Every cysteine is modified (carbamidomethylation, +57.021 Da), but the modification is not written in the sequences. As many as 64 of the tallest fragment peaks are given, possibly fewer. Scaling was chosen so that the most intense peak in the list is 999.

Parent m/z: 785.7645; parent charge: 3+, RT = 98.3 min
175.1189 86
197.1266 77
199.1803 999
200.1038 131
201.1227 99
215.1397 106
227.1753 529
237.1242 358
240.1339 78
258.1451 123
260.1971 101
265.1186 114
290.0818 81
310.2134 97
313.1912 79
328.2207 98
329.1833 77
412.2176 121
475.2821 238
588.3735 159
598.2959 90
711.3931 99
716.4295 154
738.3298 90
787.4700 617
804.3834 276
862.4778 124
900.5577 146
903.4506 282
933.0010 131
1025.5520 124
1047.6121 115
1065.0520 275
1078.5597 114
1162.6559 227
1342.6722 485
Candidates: {"LLTYTDKETKDFLAQLSQLK": "secure, 99%"}
Modifications: none | Formula: C107H175N25O34 | Precursor mass error: -0.7 ppm | Explained intensity: 71% | Cleavages seen: 11 of 19
Peak assignments: 260.1971 [y_2], 475.2821 [y_4], 588.3735 [y_5], 716.4295 [y_6], 787.4700 [y_7], 900.5577 [y_8], 1047.6121 [y_9], 1162.6559 [y_10], 933.0010 [y_16 2+], 1065.0520 [y_18 2+], 227.1753 [b_2], 328.2207 [b_3], 310.2134 [b_3-H2O], 199.1803 [a_2], 197.1266 [internal LT-H2O], 200.1038 [internal AQ], 201.1227 [internal LS], 215.1397 [internal LT], 237.1242 [internal TY-CO], 240.1339 [internal KE-H2O], 258.1451 [internal KE], 265.1186 [internal TY], 329.1833 [internal QLS]

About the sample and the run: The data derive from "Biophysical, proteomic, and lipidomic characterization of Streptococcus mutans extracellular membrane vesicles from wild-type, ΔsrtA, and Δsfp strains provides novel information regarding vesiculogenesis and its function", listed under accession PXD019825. Sample source (organism): Streptococcus mutans serotype C. Recorded for this sample: material: cytoplasmic membrane; medium: Terleckyj defined medium; genotype: srtA deletion. Proteins were cut into peptides with trypsin. Data were collected on Q Exactive HF.